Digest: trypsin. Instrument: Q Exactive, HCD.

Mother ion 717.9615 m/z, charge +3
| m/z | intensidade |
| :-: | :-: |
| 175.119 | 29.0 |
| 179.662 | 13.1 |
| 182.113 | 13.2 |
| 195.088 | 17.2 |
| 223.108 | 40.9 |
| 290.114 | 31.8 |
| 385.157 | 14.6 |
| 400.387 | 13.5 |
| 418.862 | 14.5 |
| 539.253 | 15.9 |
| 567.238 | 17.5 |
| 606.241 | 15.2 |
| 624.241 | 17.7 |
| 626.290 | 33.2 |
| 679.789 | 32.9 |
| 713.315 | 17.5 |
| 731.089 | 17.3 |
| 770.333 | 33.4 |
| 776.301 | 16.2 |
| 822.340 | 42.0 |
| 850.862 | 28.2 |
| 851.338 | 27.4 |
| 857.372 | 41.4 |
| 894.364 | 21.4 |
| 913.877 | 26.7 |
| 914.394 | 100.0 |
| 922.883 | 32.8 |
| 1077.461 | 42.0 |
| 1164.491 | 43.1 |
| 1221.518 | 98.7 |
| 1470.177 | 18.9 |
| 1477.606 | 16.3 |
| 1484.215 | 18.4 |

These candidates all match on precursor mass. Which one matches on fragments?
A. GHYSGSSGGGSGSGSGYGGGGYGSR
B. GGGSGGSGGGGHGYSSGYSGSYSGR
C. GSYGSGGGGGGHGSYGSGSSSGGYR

Result: C, GSYGSGGGGGGHGSYGSGSSSGGYR. Ion matches (b and y): 3 for A, 3 for B and 15 for C.

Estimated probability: 0.99
Peak labels: 175.12 is y1, 539.25 is y5, 626.29 is y6, 713.32 is y7, 770.33 is y8, 857.37 is y9, 914.39 is y10, 1077.46 is y11, 1164.49 is y12, 1221.52 is y13, 679.79 is y14++, 822.34 is y19++, 850.86 is y20++, 894.36 is y21++, 922.88 is y22++, 913.88 is y22-H2O++, 290.11 is b3-H2O, 776.30 is b11-H2O, 195.09 is int(GH)